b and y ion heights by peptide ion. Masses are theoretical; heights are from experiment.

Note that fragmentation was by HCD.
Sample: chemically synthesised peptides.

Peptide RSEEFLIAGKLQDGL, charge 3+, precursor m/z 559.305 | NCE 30
132.102=0.160 [y_1] 189.123=0.060 [y_2] 304.150=0.030 [y_3] 325.151=0.030 [b_5++] 373.183=0.020 [b_3]
381.693=0.050 [b_6++] 401.227=0.020 [y_8++] 432.209=0.050 [y_4] 438.235=0.020 [b_7++] 502.226=0.180 [b_4]
545.293=0.050 [y_5] 622.854=0.020 [b_11++] 649.294=0.700 [b_5] 673.388=0.050 [y_6] 686.883=0.030 [b_12++]
730.409=0.400 [y_7] 744.396=0.050 [b_13++] 762.378=1.000 [b_6] 801.446=0.540 [y_8] 875.462=0.200 [b_7]
914.531=0.140 [y_9] 946.499=0.040 [b_8] 1027.615=0.020 [y_10]

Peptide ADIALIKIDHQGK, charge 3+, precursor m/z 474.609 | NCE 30
147.113=0.230 [y_1] 187.071=0.250 [b_2] 204.134=0.130 [y_2] 235.130=0.020 [y_4++] 300.155=0.270 [b_3]
332.193=0.100 [y_3] 371.193=0.080 [b_4] 413.233=0.310 [y_7++] 469.252=0.210 [y_4] 469.775=0.290 [y_8++]
484.277=0.020 [b_5] 526.317=0.430 [y_9++] 545.816=0.010 [b_10++] 561.835=1.000 [y_10++] 584.279=0.150 [y_5]
618.377=0.440 [y_11++] 675.891=0.300 [y_12++] 697.363=0.300 [y_6] 825.458=0.300 [y_7] 938.542=0.110 [y_8]
1051.626=0.030 [y_9] 1122.663=0.010 [y_10]

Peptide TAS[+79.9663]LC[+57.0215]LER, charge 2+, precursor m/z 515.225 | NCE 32
173.092=0.290 [b_2] 175.119=0.270 [y_1] 289.142=0.120 [y_4++] 304.162=0.180 [y_2] 340.090=0.040 [b_3]
417.246=0.390 [y_3] 577.276=1.000 [y_4] 690.360=0.360 [y_5] 857.359=0.230 [y_6]

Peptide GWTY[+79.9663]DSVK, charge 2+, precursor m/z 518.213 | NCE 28
147.113=0.060 [y_1] 244.108=0.310 [b_2] 246.181=0.020 [y_2] 333.213=0.060 [y_3] 345.156=0.020 [b_3]
396.662=0.040 [y_6++] 448.240=0.060 [y_4] 489.702=0.030 [y_7++] 691.270=0.210 [y_5] 792.318=1.000 [y_6]

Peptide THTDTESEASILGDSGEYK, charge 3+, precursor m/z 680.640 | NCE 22
147.113=0.020 [y_1] 310.176=0.060 [y_2] 434.706=0.080 [y_8++] 451.180=0.060 [b_8++] 486.699=0.110 [b_9++]
491.248=0.030 [y_9++] 496.240=0.030 [y_4] 530.215=0.190 [b_10++] 534.764=0.010 [y_10++] 583.272=0.060 [y_5]
586.757=0.130 [b_11++] 634.804=0.050 [y_12++] 643.299=0.160 [b_12++] 671.810=0.030 [b_13++] 685.279=0.040 [b_6]
698.299=0.120 [y_6] 755.321=1.000 [y_7] 772.311=0.030 [b_7] 772.839=0.010 [b_15++] 865.871=0.010 [b_17++]
868.405=0.510 [y_8] 901.353=0.070 [b_8] 972.391=0.080 [b_9] 981.489=0.050 [y_9] 1059.422=0.170 [b_10]
1068.521=0.060 [y_10] 1172.507=0.140 [b_11]

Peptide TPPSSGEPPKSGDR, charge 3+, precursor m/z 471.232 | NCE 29
175.119=0.110 [y_1] 199.108=0.230 [b_2] 330.177=0.050 [y_6++] 347.167=0.060 [y_3] 378.704=0.390 [y_7++]
434.199=0.120 [y_4] 471.736=0.150 [y_9++] 515.252=0.130 [y_10++] 558.768=0.210 [y_11++] 562.294=0.050 [y_5]
607.294=1.000 [y_12++] 655.820=0.070 [y_13++] 659.347=0.140 [y_6] 756.400=0.460 [y_7] 942.464=0.080 [y_9]
1029.496=0.060 [y_10] 1116.528=0.090 [y_11]

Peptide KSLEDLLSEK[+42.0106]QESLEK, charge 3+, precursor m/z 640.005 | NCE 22
147.113=0.320 [y_1] 216.134=0.010 [b_2] 276.155=0.250 [y_2] 343.690=0.050 [b_6++] 367.190=0.110 [y_6++]
389.239=0.120 [y_3] 400.232=0.120 [b_7++] 443.748=0.160 [b_8++] 452.243=0.380 [y_7++] 458.261=0.070 [b_4]
476.271=0.400 [y_4] 508.269=0.070 [b_9++] 516.764=0.290 [y_8++] 560.280=0.910 [y_9++] 573.288=0.140 [b_5]
593.322=0.280 [b_10++] 605.314=0.480 [y_5] 616.822=0.120 [y_10++] 657.351=0.150 [b_11++] 686.372=0.870 [b_6]
721.872=0.220 [b_12++] 730.878=0.010 [y_12++] 733.373=0.890 [y_6] 765.388=0.110 [b_13++] 799.456=1.000 [b_7]
821.930=0.060 [b_14++] 886.488=0.400 [b_8] 903.478=0.500 [y_7] 1015.531=0.210 [b_9] 1119.553=0.450 [y_9]
1185.636=0.090 [b_10]

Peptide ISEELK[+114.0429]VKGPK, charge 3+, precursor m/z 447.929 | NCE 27
147.113=0.030 [y_1] 201.123=0.070 [b_2] 244.166=0.030 [y_2] 301.187=0.070 [y_3] 385.748=0.020 [y_6++]
429.282=0.030 [y_4] 442.290=0.050 [y_7++] 459.209=0.010 [b_4] 506.811=0.070 [y_8++] 528.350=0.050 [y_5]
571.332=0.220 [y_9++] 614.848=1.000 [y_10++] 770.488=0.050 [y_6] 883.572=0.030 [y_7] 1012.615=0.030 [y_8]